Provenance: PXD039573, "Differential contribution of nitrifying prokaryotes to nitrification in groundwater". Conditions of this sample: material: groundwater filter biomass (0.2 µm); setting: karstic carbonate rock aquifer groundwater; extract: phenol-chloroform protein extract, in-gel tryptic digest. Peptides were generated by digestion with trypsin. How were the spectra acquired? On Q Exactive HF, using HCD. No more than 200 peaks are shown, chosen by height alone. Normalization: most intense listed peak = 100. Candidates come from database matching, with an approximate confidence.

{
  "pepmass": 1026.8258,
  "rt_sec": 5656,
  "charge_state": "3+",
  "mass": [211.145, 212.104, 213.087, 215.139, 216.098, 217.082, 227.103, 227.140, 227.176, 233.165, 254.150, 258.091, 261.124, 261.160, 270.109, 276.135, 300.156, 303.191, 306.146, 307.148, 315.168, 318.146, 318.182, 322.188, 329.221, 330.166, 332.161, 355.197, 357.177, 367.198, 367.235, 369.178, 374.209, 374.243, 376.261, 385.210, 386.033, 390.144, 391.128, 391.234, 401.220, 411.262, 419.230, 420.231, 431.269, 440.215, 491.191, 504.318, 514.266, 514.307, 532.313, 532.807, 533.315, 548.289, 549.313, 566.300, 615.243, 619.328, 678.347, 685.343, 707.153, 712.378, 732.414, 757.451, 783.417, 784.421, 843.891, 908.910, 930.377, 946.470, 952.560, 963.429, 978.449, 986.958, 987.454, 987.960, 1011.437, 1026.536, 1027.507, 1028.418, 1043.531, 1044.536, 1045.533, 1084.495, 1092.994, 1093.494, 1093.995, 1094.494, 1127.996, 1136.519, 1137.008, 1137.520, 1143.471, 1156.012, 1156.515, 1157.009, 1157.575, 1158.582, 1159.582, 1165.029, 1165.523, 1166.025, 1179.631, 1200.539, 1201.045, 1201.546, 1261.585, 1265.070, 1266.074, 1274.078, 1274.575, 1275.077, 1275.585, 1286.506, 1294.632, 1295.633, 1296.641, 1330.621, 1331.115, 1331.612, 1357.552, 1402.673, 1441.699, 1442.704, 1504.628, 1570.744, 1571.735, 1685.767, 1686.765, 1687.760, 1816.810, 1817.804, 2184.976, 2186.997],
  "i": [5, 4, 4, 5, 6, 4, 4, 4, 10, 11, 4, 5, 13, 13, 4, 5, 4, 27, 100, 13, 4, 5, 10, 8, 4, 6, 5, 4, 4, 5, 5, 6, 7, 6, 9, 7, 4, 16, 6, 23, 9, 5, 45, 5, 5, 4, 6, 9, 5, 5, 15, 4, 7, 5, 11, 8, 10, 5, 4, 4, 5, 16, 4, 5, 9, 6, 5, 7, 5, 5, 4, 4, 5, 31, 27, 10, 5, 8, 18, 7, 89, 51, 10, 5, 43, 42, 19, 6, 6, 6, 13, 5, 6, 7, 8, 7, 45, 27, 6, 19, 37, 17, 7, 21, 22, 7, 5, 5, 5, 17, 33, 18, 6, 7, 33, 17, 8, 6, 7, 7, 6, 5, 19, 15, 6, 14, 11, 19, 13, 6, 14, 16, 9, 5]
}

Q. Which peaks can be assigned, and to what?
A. 322.188 -> y2+; 549.313 -> y4+; 712.378 -> y5+; 783.417 -> y6+; 946.470 -> y7+; 1043.531 -> y8+; 1157.575 -> y9+; 1294.632 -> y10+; 1441.699 -> y11+; 1570.744 -> y12+; 1685.767 -> y13+; 1816.810 -> y14+; 908.910 -> y14++; 986.958 -> y16++; 2184.976 -> y18+; 1092.994 -> y18++; 1136.519 -> y19++; 1165.029 -> y20++; 1200.539 -> y21++; 1274.078 -> y22++; 1330.621 -> y23++; 306.146 -> b3+; 419.230 -> b4+; 532.313 -> b5+; 978.449 -> y16-NH3++; 1127.996 -> y19-NH3++; 1156.012 -> y20-H2O++; 1265.070 -> y22-H2O++; 401.220 -> b4-H2O+; 514.307 -> b5-H2O+; 732.414 -> b7-H2O+; 391.234 -> a4+; 504.318 -> a5+; 212.104 -> int NP; 213.087 -> int PD; 216.098 -> int AGS; 227.176 -> int II; 233.165 -> int FI-CO; 261.124 -> int PY; 261.160 -> int FI; 270.109 -> int PDG; 276.135 -> int FAG; 318.182 -> int GFI; 332.161 -> int PYA; 369.178 -> int PDGV; 374.243 -> int FII; 431.269 -> int GFII; 615.243 -> int PDGVMD; 307.148 -> b3+ M+1; 420.231 -> b4+ M+1; 533.315 -> b5+ M+1; 784.421 -> y6+ M+1; 987.454 -> y16++ M+1; 987.960 -> y16++ M+2; 1044.536 -> y8+ M+1; 1045.533 -> y8+ M+2; 1093.494 -> y18++ M+1; 1093.995 -> y18++ M+2; 1094.494 -> y18++ M+3; 1156.515 -> y20-H2O++ M+1; 1157.009 -> y20-H2O++ M+2; 1158.582 -> y9+ M+1; 1159.582 -> y9+ M+2; 1165.523 -> y20++ M+1; 1166.025 -> y20++ M+2; 1201.045 -> y21++ M+1; 1201.546 -> y21++ M+2; 1274.575 -> y22++ M+1; 1275.077 -> y22++ M+2; 1275.585 -> y22++ M+3; 1295.633 -> y10+ M+1; 1296.641 -> y10+ M+2; 1331.115 -> y23++ M+1; 1331.612 -> y23++ M+2; 1442.704 -> y11+ M+1; 1571.735 -> y12+ M+1; 1686.765 -> y13+ M+1; 1687.760 -> y13+ M+2; 1817.804 -> y14+ M+1

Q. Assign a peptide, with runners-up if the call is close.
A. {"TGFIIFAGSPDGVMDEFHNPYAYNLFR": "99%"}

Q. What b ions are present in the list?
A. b3, b4 and b5.

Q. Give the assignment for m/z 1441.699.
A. m/z 1441.699, ion y11+, the last 11 residues (FHNPYAYNLFR), charge 1+.

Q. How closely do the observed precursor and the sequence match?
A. Since the calculated m/z is 1026.8200, the error works out to +5.6 ppm.